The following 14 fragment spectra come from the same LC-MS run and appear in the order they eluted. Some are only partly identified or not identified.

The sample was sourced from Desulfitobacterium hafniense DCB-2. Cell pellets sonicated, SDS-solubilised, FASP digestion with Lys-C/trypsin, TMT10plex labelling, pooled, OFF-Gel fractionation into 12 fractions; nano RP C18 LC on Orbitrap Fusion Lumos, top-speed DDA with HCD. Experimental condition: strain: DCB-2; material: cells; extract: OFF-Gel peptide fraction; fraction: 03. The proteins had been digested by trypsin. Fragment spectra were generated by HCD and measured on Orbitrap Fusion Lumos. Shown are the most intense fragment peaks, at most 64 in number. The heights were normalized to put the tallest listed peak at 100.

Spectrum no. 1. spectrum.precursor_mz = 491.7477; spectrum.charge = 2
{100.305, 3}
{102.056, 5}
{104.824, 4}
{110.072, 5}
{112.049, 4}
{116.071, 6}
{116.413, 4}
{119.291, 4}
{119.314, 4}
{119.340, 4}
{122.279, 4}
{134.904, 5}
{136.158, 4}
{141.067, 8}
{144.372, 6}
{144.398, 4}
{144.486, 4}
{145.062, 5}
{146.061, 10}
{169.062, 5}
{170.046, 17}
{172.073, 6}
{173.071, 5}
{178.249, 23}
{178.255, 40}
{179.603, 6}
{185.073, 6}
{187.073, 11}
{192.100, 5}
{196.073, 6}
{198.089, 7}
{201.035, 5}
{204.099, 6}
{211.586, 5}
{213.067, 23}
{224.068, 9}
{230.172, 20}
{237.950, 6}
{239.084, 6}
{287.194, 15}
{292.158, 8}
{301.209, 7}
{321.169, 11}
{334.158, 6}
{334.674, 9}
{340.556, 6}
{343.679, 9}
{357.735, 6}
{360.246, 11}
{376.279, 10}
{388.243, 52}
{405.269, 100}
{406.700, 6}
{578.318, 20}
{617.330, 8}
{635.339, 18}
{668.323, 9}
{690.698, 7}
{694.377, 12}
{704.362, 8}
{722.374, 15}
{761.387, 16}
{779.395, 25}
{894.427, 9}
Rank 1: (+229.16)-GTW(+3.99)GSGNA - strong
Elemental formula: C38[13C]4H64N11[15N]O15
Share of listed intensity explained: 33%
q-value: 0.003
Neutral mass: 981.481 Da
What each peak is:
187.073: y2-NH3
204.099: y2
230.172: intact tag
287.194: b1
360.246: a2
388.243: b2
578.318: b3
617.330: b4-H2O
635.339: b4
694.377: a5
704.362: b5-H2O
722.374: b5
761.387: b6-H2O
779.395: b6

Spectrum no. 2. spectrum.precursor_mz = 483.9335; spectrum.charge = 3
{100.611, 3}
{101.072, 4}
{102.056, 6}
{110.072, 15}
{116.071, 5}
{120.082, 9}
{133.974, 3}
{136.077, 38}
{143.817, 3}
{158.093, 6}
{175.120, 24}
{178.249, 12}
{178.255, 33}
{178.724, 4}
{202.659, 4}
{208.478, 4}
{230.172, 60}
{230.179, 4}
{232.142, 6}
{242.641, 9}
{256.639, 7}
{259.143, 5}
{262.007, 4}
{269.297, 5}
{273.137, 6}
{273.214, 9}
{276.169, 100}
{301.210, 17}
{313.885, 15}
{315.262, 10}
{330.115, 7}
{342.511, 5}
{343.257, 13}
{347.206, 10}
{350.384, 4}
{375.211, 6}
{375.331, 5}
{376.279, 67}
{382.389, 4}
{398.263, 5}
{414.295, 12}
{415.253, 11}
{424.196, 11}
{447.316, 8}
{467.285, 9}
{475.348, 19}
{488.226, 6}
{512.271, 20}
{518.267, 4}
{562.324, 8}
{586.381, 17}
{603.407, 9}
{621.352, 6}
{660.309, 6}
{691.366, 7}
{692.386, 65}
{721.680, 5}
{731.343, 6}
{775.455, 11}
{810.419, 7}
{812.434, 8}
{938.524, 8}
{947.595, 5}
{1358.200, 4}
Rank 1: (+229.16)-EH(+15.99)YGDQVK(+229.16) - very weak
Neutral mass: 1448.779 Da
What each peak is:
101.072: Q immonium
102.056: E immonium
110.072: H immonium
136.077: Y immonium
230.172: intact tag
256.639: b2++
376.279: y1
424.196: b5++
475.348: y2
488.226: b6++
512.271: b2
586.381: y3-NH3
603.407: y3
775.455: y5
938.524: y6

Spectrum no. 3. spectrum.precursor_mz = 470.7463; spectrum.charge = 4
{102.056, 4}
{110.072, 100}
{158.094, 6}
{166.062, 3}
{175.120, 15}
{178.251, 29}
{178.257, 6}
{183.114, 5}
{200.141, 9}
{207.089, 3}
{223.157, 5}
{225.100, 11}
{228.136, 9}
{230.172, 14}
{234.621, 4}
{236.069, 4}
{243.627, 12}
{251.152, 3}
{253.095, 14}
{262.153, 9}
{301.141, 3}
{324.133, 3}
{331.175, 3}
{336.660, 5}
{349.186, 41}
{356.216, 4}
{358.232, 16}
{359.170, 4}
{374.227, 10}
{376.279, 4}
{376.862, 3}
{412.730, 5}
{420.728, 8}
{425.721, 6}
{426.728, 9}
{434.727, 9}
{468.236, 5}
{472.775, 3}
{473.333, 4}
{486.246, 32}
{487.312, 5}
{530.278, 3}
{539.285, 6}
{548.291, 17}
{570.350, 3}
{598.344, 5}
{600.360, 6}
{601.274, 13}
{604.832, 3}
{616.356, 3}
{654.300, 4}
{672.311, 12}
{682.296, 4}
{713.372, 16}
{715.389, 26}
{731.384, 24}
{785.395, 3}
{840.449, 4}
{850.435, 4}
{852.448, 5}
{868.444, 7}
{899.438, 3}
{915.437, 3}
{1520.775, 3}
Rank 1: unidentified
Neutral mass: 1878.956 Da

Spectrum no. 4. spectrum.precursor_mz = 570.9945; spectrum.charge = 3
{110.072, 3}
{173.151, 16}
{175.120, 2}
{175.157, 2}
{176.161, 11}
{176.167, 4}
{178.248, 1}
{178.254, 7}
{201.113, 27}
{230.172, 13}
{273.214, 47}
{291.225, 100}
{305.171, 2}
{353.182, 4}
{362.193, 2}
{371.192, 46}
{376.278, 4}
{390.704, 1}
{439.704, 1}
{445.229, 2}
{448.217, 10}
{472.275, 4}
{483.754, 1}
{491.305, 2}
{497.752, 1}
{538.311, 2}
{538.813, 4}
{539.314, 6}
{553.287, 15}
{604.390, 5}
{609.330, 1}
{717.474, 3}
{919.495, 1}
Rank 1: (+229.16)-NAGHNGDVILDK(+229.16) - strong
Elemental formula: C68[13C]8H125N19[15N]2O23
Share of listed intensity explained: 15%
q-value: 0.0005
Neutral mass: 1709.962 Da
What each peak is:
110.072: H immonium
230.172: intact tag
305.171: b4++
362.193: b5++
376.278: y1
390.704: b6++
439.704: b7-NH3++
448.217: b7++
472.275: b3
491.305: y2
497.752: b8++
604.390: y3
609.330: b4
717.474: y4

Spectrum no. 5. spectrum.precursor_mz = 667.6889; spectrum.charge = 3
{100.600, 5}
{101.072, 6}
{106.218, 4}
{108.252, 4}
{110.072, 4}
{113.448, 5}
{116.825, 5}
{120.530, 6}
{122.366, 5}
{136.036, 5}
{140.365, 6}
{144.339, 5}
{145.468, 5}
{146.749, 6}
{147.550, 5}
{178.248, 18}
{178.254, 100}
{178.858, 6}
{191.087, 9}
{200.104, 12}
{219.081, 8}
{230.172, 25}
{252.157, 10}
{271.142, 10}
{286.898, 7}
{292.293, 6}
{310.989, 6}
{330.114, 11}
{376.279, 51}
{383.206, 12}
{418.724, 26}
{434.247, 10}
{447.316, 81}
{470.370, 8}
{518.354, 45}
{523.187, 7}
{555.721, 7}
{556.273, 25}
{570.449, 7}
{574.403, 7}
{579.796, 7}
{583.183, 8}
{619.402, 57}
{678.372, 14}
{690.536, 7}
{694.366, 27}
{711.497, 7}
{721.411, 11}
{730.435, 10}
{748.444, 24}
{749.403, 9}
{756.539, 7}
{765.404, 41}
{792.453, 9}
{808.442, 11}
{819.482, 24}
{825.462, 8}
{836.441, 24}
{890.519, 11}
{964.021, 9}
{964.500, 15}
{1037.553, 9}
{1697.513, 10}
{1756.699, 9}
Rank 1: (+229.16)-STP(+15.99)YAAQM(+15.99)AAETAAK(+229.16) - very weak
Neutral mass: 2000.045 Da
What each peak is:
101.072: Q immonium
191.087: int(M(+15.99)A-CO)
200.104: int(AQ)
219.081: int(M(+15.99)A)
230.172: intact tag
271.142: int(AAQ)
376.279: y1
447.316: y2
518.354: y3
619.402: y4
694.366: b4
730.435: y5-H2O
748.444: y5
765.404: b5
808.442: a6
819.482: y6
836.441: b6
890.519: y7
964.500: b7
1037.553: y8

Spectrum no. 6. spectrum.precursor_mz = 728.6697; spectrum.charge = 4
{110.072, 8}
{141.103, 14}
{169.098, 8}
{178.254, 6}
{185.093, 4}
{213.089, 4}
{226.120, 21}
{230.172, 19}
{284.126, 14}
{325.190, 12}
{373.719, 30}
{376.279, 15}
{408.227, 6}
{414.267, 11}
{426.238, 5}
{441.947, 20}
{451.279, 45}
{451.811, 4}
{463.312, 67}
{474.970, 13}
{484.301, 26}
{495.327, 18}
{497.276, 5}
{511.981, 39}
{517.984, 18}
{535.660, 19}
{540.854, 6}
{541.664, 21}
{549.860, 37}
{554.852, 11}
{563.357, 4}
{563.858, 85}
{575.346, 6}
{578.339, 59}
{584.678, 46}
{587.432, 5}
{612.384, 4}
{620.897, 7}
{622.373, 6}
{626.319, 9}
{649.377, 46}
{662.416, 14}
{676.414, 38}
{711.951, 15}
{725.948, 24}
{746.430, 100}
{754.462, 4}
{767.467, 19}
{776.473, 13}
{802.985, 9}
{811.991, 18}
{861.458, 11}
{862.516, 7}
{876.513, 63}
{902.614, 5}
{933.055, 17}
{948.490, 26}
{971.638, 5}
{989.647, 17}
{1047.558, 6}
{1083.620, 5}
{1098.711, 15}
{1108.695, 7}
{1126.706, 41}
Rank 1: (+229.16)-K(+229.16)LTTSHPQVTAELVSDPADSK(+229.16) - very strong
Elemental formula: C119[13C]12H218N29[15N]3O41
Share of listed intensity explained: 83%
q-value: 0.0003
Neutral mass: 2910.650 Da
What each peak is:
110.072: H immonium
141.103: int(PA-CO)
169.098: int(PA)
185.093: int(DP-CO)
213.089: int(DP)
226.120: int(PQ)
230.172: intact tag
284.126: int(DPA)
325.190: y4++
373.719: y5++
376.279: y1
426.238: int(PQVT)
451.279: b8+++
451.811: b4++
463.312: y2
484.301: b9+++
495.327: b5++
497.276: int(PQVTA)
517.984: b10+++
541.664: b11+++
554.852: b6-H2O++
563.858: b6++
578.339: y3
584.678: b12+++
587.432: b1
612.384: b7++
622.373: b13+++
626.319: int(PQVTAE)
649.377: y4
676.414: b8++
725.948: b9++
746.430: y5
767.467: b10-H2O++
776.473: b10++
802.985: b11-H2O++
811.991: b11++
861.458: y6
876.513: b12++
902.614: b4
933.055: b13++
948.490: y7
971.638: b5-H2O
989.647: b5
1047.558: y8
1083.620: b16++
1098.711: a6
1108.695: b6-H2O
1126.706: b6

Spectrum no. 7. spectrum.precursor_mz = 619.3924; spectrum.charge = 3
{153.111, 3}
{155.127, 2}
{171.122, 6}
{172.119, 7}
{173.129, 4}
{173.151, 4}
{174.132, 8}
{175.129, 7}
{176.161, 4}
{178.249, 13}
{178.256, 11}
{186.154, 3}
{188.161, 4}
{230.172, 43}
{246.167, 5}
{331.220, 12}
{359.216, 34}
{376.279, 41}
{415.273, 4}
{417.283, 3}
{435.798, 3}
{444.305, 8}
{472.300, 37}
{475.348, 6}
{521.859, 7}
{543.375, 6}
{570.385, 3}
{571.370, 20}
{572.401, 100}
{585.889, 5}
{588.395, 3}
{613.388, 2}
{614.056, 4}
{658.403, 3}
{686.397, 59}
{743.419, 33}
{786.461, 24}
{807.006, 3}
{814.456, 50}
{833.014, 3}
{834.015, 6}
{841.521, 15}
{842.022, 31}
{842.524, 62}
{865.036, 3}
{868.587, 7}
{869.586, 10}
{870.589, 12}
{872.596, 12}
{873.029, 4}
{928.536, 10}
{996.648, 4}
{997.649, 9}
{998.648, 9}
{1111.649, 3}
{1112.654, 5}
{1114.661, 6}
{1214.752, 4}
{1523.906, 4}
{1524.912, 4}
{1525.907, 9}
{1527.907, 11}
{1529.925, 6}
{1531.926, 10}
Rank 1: (+229.16)-ELVDGAP(+15.99)K(+229.16)PVK(+229.16) - weak; (+229.16)-ELVDGAPK(+229.16)P(+15.99)VK(+229.16) - very weak
Too few site-determining ions to place the modification firmly.
Neutral mass: 1855.155 Da
What each peak is (best match):
230.172: intact tag
331.220: a1
359.216: b1
376.279: y1
444.305: a2
472.300: b2
475.348: y2
521.859: y5++
543.375: a3
571.370: b3
572.401: y3
585.889: y7++
613.388: p-H2O+++
658.403: a4
686.397: b4
743.419: b5
786.461: a6
814.456: b6

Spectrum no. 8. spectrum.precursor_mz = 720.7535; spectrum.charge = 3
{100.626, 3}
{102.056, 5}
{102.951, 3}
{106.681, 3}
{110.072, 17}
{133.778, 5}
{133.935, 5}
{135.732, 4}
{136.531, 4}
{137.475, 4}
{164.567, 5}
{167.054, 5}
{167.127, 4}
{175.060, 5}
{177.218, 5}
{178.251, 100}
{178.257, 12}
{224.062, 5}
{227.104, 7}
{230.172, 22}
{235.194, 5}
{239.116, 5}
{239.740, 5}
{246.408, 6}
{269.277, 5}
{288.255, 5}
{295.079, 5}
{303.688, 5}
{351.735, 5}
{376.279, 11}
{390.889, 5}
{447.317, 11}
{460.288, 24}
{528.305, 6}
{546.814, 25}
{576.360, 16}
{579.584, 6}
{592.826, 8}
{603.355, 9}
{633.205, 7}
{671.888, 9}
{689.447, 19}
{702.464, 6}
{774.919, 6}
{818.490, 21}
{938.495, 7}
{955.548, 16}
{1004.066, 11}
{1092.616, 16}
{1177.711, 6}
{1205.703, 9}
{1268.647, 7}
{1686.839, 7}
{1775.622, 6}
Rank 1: (+229.16)-K(+229.16)DEAW(+3.99)LHELEAK(+229.16) - strong
Elemental formula: C89[13C]12H161N20[15N]3O28
Share of listed intensity explained: 41%
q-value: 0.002
Neutral mass: 2159.239 Da
What each peak is:
102.056: E immonium
110.072: H immonium
230.172: intact tag
351.735: b2++
376.279: y1
447.317: y2
546.814: b5++
576.360: y3
603.355: b6++
671.888: b7++
689.447: y4
702.464: b2
818.490: y5
955.548: y6
1092.616: b5
1177.711: a6
1205.703: b6

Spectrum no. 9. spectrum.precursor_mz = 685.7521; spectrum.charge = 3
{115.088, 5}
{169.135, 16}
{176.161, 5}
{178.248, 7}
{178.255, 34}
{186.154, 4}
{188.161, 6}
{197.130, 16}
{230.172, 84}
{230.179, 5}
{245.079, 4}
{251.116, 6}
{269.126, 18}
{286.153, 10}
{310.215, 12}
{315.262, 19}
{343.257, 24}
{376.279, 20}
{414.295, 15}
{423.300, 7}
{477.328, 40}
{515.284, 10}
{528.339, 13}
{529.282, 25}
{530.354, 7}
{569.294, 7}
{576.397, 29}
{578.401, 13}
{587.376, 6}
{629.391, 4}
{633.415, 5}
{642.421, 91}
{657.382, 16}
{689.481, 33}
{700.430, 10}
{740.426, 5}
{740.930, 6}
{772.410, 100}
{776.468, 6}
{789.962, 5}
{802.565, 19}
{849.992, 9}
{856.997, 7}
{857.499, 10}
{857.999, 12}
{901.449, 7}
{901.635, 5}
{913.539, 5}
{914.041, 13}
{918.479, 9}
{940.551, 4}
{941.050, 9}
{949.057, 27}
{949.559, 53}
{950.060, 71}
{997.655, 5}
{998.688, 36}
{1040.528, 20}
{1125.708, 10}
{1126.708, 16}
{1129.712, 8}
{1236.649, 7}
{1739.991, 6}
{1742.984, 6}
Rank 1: (+229.16)-LANEDERPVILVTK(+229.16) - very strong
Elemental formula: C86[13C]8H161N21[15N]2O27
Share of listed intensity explained: 65%
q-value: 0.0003
Neutral mass: 2054.234 Da
What each peak is:
169.135: int(PV-CO)
197.130: int(PV)
230.172: intact tag
245.079: int(ED)
286.153: int(ER)
310.215: int(PVI)
315.262: a1
343.257: b1
376.279: y1
414.295: b2
423.300: int(PVIL)
477.328: y2
528.339: b3
529.282: b7++
569.294: b8-NH3++
576.397: y3
629.391: a4
633.415: y9-H2O++
642.421: y9++
657.382: b4
689.481: y4
740.426: b11++
740.930: b11++ isotope
772.410: b5
789.962: b12++
802.565: y5
856.997: y13++
857.499: y13++ isotope
857.999: y13++ 2nd isotope
901.449: b6
901.635: y6
998.688: y7
1040.528: b7-NH3
1236.649: b9-NH3

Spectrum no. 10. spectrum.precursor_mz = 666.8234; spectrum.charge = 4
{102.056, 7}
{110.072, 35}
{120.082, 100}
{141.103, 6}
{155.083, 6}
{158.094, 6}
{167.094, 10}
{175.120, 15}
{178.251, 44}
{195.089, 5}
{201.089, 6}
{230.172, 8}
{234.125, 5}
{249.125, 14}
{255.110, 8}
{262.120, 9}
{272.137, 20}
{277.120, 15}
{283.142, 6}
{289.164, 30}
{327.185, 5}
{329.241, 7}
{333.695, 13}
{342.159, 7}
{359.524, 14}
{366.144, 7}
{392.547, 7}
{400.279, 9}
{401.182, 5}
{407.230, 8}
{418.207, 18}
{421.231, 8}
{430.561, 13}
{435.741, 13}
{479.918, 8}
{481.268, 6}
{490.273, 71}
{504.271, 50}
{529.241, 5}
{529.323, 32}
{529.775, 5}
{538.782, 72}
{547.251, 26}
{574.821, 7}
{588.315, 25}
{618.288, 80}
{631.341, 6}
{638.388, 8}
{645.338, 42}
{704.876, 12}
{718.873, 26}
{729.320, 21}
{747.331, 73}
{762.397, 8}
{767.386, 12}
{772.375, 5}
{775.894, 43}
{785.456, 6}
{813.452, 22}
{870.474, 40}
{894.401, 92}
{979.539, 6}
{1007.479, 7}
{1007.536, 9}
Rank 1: none found
Neutral mass: 2663.264 Da

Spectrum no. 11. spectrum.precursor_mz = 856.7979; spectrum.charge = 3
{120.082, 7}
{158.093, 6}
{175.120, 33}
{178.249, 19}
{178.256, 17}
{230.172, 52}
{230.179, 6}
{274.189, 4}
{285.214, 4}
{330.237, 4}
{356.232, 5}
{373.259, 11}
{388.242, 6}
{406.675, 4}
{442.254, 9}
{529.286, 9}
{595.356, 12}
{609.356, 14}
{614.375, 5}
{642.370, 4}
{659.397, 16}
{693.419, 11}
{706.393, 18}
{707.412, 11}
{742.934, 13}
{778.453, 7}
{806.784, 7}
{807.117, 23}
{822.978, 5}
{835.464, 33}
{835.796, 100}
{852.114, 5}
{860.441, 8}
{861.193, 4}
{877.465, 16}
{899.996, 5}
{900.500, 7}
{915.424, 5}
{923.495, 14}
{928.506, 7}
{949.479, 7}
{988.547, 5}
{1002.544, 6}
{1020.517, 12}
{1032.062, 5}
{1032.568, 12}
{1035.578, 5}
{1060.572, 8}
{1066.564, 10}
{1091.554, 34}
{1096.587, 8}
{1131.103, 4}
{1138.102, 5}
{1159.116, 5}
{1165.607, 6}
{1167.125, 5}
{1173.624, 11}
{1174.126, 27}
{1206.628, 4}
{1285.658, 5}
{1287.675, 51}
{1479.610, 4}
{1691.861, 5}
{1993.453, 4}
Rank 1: (+229.16)-M(+15.99)ESIW(+31.99)K(+229.16)PVAANEGFEVVR - strong
Elemental formula: C109[13C]8H184N26[15N]2O34S
Share of listed intensity explained: 43%
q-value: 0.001
Neutral mass: 2567.372 Da
What each peak is:
120.082: F immonium
158.093: y1-NH3
175.120: y1
230.172: intact tag
274.189: y2
356.232: y3-NH3
373.259: y3
442.254: b2-CH4SO
529.286: b3-CH4SO
642.370: b4-CH4SO
706.393: y6
822.978: y13++
835.464: p-CH4SO+++
860.441: b5-CH4SO
949.479: y8
988.547: y15++
1020.517: y9
1032.062: y16++
1032.568: y16++ isotope
1091.554: y10
1096.587: y17++
1287.675: y12

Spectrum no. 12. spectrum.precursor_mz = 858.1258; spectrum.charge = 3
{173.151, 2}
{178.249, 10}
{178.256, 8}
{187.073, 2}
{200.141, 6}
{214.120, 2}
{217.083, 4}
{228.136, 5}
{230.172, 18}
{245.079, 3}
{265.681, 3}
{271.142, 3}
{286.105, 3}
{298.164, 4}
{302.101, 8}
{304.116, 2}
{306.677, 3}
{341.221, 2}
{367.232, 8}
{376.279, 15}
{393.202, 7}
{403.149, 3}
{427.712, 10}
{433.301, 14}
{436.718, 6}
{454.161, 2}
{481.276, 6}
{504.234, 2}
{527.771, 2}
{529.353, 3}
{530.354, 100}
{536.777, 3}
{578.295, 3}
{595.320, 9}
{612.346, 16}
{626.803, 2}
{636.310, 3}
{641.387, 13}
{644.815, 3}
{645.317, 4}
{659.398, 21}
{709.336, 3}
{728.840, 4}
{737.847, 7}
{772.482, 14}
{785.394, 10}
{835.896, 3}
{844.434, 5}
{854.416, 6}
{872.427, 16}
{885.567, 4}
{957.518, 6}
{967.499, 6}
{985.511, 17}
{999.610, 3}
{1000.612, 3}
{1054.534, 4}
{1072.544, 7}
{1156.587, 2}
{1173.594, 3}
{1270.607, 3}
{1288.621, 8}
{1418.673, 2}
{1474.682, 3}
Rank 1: (+229.16)-HNNW(+3.99)SLSTDEGVNLLEPGK(+229.16) - strong
Elemental formula: C106[13C]8H180N28[15N]2O37
Share of listed intensity explained: 88%
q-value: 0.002
Neutral mass: 2571.356 Da
What each peak is:
187.073: int(EG)
200.141: int(NL-CO)
214.120: int(VN)
217.083: int(TD)
228.136: int(NL)
230.172: intact tag
245.079: int(DE)
265.681: y3++
271.142: int(GVN)
286.105: int(STD-H2O)
298.164: b3++
302.101: int(DEG)
304.116: int(STD)
341.221: int(NLL)
367.232: b1
376.279: y1
393.202: b4++
403.149: int(TDEG)
427.712: b5-H2O++
433.301: y2
436.718: b5++
481.276: b2
527.771: b7-H2O++
530.354: y3
536.777: b7++
578.295: b3-NH3
595.320: b3
641.387: y4-H2O
644.815: b9++
645.317: b9++ isotope
659.398: y4
709.336: b10++
728.840: b11-H2O++
737.847: b11++
772.482: y5
785.394: b4
835.896: b13-NH3++
844.434: a5
854.416: b5-H2O
872.427: b5
885.567: y6
957.518: a6
967.499: b6-H2O
985.511: b6
999.610: y7
1000.612: y7 isotope
1054.534: b7-H2O
1072.544: b7
1173.594: b8
1270.607: b9-H2O
1288.621: b9
1474.682: b11

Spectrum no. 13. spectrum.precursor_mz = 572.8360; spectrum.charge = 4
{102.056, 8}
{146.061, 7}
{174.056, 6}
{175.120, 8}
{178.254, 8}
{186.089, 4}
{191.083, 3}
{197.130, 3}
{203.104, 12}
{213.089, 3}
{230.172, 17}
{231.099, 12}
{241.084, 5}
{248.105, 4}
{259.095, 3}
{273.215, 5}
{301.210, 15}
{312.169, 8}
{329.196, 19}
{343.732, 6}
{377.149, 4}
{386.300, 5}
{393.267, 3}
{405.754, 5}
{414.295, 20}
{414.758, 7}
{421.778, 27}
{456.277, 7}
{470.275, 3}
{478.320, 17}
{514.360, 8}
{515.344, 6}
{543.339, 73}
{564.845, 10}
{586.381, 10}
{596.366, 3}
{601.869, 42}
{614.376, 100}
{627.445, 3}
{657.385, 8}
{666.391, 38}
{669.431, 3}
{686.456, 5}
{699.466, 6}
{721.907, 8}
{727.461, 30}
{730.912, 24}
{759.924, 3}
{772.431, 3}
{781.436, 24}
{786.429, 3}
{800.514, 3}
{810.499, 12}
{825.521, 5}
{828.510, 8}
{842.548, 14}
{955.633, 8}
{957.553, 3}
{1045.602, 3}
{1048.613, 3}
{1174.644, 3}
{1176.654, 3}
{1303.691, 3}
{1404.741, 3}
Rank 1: (+229.16)-AIEALTEEGW(+3.99)LGVK(+229.16)PGR - strong
Elemental formula: C97[13C]8H172N24[15N]2O30
Share of listed intensity explained: 89%
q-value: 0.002
Neutral mass: 2287.315 Da
What each peak is:
102.056: E immonium
175.120: y1
203.104: int(TE-CO)
213.089: int(TE-H2O)
230.172: intact tag
231.099: int(TE)
241.084: int(EE-H2O)
248.105: int(GW(+3.99))
259.095: int(EE)
273.215: a1
301.210: b1
312.169: y3-NH3
329.196: y3
343.732: y4++
377.149: int(EGW(+3.99))
386.300: a2
393.267: y5++
414.295: b2
421.778: y6++
478.320: y7++
514.360: int(GVK(+229.16))
515.344: a3
543.339: b3
564.845: y8-NH3++
586.381: a4
596.366: b4-H2O
601.869: y9++
614.376: b4
627.445: int(LGVK(+229.16))
657.385: y10-H2O++
666.391: y10++
669.431: y4-NH3
686.456: y4
699.466: a5
721.907: y11-H2O++
727.461: b5
730.912: y11++
772.431: y12-H2O++
781.436: y12++
800.514: a6
810.499: b6-H2O
825.521: y6-NH3
828.510: b6
842.548: y6
955.633: y7
957.553: b7

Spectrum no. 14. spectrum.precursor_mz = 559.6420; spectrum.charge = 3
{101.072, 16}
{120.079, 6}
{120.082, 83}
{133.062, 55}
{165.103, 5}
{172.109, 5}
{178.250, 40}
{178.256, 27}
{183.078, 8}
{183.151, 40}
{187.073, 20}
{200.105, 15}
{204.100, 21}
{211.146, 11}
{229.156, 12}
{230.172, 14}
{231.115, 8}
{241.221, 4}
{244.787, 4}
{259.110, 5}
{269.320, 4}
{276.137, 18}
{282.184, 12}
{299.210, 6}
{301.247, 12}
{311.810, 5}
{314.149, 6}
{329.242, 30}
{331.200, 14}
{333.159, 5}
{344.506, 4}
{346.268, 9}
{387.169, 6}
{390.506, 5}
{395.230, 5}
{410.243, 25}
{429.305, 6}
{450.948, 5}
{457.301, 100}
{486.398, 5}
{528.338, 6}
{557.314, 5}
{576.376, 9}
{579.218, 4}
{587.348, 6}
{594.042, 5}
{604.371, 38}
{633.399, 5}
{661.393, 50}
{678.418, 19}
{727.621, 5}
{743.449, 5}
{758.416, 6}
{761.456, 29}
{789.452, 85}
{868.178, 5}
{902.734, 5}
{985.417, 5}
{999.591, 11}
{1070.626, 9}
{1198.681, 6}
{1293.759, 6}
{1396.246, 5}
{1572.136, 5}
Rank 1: (+229.16)-VQFGQPIAQFQAN - very strong
Elemental formula: C74[13C]4H118N19[15N]O21
Share of listed intensity explained: 74%
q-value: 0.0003
Neutral mass: 1675.904 Da
What each peak is:
101.072: Q immonium
120.082: F immonium
133.062: y1
172.109: int(AQ-CO)
183.151: int(PI-CO)
187.073: y2-NH3
200.105: int(AQ)
204.100: y2
211.146: int(PI)
230.172: intact tag
276.137: int(QF)
282.184: int(PIA)
301.247: a1
314.149: y3-H2O
329.242: b1
333.159: int(QFG)
410.243: int(QPIA)
429.305: a2
457.301: b2
557.314: int(PIAQF)
576.376: a3
587.348: b3-NH3
604.371: b3
633.399: a4
661.393: b4
761.456: a5
789.452: b5
999.591: b7
1070.626: b8
1198.681: b9